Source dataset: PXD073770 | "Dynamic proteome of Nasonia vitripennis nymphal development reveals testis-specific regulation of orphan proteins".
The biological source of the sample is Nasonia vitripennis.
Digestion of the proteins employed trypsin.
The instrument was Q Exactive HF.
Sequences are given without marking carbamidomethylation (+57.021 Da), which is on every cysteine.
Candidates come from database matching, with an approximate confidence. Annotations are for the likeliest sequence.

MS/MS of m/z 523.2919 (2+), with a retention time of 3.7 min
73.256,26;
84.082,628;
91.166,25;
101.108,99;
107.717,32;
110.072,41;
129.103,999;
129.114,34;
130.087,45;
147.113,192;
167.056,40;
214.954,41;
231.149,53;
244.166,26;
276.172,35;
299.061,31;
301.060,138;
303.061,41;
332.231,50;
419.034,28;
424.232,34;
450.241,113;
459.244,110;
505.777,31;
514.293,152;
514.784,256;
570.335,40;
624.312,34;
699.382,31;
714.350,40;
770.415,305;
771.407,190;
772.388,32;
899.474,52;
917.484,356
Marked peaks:
84.082: imm K-NH3
101.108: a1
110.072: imm H
129.103: y1-H2O
130.087: y1-NH3
147.113: y1
276.172: b2
332.231: y3
424.232: int THGK
450.241: b8++
459.244: y8++
514.293: p-H2O++
514.784: p-NH3++
570.335: y5
699.382: y6
714.350: b6
770.415: y7
899.474: b8
917.484: y8
Shortlist:
  KFAETHGKK	confident, 99%
Matched intensity: 82%
Backbone bonds with an ion: 6 of 8
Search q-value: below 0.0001
Source protein: Elongation factor 1-gamma (103316711, A0A7M7H607)
Position in protein: 217-225
Organism: Nasonia vitripennis
Measured neutral mass: 1044.569 Da
Residues whose order the peaks leave open: T5-H6, G7-K8